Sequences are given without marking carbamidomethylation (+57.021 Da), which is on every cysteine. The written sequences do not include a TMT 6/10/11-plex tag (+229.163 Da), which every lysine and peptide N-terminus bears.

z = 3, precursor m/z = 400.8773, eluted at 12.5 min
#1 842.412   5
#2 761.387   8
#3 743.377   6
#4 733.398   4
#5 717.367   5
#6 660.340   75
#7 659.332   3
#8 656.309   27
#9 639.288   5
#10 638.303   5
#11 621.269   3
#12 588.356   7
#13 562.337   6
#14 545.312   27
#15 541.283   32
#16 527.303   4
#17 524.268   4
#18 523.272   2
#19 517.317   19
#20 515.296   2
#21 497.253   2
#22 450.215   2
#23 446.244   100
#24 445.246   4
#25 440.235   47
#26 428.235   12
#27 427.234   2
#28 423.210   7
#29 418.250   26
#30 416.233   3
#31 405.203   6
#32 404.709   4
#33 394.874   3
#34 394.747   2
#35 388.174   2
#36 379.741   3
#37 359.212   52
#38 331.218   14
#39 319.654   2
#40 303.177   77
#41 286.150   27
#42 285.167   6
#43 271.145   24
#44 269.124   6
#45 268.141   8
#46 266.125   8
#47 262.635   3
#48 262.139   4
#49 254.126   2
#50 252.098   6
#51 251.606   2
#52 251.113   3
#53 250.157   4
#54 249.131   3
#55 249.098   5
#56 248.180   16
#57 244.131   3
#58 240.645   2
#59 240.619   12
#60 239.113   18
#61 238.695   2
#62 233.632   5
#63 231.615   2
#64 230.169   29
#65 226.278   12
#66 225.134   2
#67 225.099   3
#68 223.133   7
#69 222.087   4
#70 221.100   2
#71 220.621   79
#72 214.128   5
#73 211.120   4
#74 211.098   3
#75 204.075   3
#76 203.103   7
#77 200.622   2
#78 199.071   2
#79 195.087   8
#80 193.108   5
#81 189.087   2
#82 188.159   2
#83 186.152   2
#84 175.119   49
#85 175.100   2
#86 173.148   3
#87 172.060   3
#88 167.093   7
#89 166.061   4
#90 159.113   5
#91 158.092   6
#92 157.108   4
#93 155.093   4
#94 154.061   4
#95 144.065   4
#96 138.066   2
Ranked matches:
- ESVDTHQR, 99%
Modifications: only the fixed ones
Chemical formula: C46[13C]4H82N15[15N]O18
Theoretical neutral mass: 1199.6098 Da
Precursor error: +0.3 ppm
Explained intensity: 76%
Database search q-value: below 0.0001
Species: Homo sapiens
Identified fragments: 175.119: y1 | 303.177: y2 | 440.235: y3 | 220.621: y3++ | 541.283: y4 | 271.145: y4++ | 656.309: y5 | 842.412: y7 | 359.212: b1 | 446.244: b2 | 545.312: b3 | 660.340: b4 | 761.387: b5 | 157.108: y1-H2O | 158.092: y1-NH3 | 285.167: y2-H2O | 286.150: y2-NH3 | 423.210: y3-NH3 | 523.272: y4-H2O | 262.139: y4-H2O++ | 638.303: y5-H2O | 639.288: y5-NH3 | 319.654: y5-H2O++ | 428.235: b2-H2O | 527.303: b3-H2O | 743.377: b5-H2O | 331.218: a1 | 418.250: a2 | 517.317: a3 | 394.874: parent-H2O+++ | 211.120: TH-CO internal | 239.113: TH internal | 266.125: HQ internal | 230.169: cleaved tag

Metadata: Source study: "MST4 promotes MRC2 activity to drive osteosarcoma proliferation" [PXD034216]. The material is from Homo sapiens. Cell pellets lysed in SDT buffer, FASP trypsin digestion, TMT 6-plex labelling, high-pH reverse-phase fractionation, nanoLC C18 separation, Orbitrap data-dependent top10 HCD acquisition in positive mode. Recorded for this sample: strain: SaOS-2; material: osteosarcoma cells; tmt mix: MST4 overexpression and empty vector control, three replicates each. The digest was prepared with trypsin. MS/MS on Orbitrap Fusion, fragmentation by HCD.